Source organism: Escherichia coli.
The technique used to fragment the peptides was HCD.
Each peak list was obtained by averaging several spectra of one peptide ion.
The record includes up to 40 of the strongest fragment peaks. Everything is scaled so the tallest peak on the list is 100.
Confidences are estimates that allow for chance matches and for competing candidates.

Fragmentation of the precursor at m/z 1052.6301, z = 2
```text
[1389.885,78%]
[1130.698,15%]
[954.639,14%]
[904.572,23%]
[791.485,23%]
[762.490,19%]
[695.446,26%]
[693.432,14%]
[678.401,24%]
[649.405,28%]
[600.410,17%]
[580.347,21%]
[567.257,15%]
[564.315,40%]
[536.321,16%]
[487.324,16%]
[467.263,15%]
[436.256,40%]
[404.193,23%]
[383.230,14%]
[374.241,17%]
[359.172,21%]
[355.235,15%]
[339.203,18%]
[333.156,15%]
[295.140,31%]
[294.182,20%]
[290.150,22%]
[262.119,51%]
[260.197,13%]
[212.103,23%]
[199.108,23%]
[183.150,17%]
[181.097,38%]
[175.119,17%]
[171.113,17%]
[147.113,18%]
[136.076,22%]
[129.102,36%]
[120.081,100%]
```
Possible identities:
  AAFNPTLPPLQGALILLNLK, 90%
Explained intensity: 56%
Cleavages seen: 9 of 19
Residues the ladder does not order: A1-F3, P5-L7, P8-Q11, G12-I15
Matched peaks: 120.081 is F immonium, 129.102 is y1-H2O, 147.113 is y1, 260.197 is y2, 290.150 is b3, 333.156 is int AFN, 339.203 is int PLQ, 355.235 is int GALI, 359.172 is int FNP, 374.241 is y3, 404.193 is b4, 436.256 is int PPLQ, 467.263 is int PLQGA, 487.324 is y4, 564.315 is int PPLQGA, 580.347 is int PLQGAL, 600.410 is y5, 695.446 is y13++, 954.639 is y9, 1389.885 is y13